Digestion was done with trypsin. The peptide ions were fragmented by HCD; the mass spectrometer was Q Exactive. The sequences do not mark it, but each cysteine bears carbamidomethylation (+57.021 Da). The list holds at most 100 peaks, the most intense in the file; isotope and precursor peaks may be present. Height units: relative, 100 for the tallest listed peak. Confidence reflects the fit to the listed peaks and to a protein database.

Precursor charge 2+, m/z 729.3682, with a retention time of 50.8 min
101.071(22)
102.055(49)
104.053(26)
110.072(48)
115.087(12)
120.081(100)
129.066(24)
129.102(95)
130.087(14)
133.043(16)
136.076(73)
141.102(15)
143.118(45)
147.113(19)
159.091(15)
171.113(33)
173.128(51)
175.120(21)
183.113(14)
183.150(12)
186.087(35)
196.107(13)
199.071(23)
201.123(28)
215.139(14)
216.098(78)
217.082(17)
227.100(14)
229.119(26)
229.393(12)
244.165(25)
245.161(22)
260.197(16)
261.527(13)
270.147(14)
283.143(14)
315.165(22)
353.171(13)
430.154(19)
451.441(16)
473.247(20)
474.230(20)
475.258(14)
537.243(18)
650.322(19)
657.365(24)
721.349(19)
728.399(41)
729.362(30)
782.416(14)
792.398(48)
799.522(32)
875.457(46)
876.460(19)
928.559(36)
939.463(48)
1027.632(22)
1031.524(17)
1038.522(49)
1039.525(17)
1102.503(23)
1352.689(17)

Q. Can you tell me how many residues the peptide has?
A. It contains 13 residues.

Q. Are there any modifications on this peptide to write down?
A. Yes. Modification entry: oxidation on M12.

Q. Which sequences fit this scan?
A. {"GLGQYFAALTNM(ox)R": 0.99}

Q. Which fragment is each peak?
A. 101.07 Imm-Q; 104.05 Imm-M; 120.08 Imm-F; 136.08 Imm-Y; 143.12 a2; 171.11 b2; 175.12 y1; 473.25 y4-CH4SO; 537.24 y4; 650.32 y5; 657.37 y6-CH4SO; 721.35 y6; 728.40 y7-CH4SO; 729.36 p 2+; 792.40 y7; 939.46 y8

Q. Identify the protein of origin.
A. GMP synthase [glutamine-hydrolyzing] (guaA, B0MFA5, Anaerostipes caccae), residues 431 to 443.